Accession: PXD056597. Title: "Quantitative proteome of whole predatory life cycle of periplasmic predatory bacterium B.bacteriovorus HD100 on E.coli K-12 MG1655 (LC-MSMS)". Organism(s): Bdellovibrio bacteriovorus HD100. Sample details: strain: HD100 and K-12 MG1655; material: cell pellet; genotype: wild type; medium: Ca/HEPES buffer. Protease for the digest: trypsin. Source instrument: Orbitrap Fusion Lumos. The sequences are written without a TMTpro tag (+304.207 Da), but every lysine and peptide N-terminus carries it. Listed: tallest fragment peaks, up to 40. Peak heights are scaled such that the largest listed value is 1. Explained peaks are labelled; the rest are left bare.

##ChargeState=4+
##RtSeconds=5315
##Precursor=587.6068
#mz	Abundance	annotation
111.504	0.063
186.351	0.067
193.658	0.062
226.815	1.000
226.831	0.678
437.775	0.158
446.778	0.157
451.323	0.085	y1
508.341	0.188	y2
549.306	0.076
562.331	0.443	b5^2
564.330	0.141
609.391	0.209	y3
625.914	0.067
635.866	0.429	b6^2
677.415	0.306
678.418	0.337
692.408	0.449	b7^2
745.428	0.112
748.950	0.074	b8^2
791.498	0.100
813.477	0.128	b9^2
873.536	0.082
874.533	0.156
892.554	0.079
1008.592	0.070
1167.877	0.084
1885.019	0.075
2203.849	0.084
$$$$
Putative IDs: {"KAAEDFLLELTGK": "almost certain"}
PTMs: only the fixed ones
Chemical formula: C89[13C]21H182N18[15N]6O30
Calculated mass: 2346.3980 Da
Mass error: +0.0 ppm
Matched intensity: 34%
Backbone bonds with an ion: 8 of 12
Neutral mass: 2346.398 Da
Residues whose order the peaks leave open: K1-D5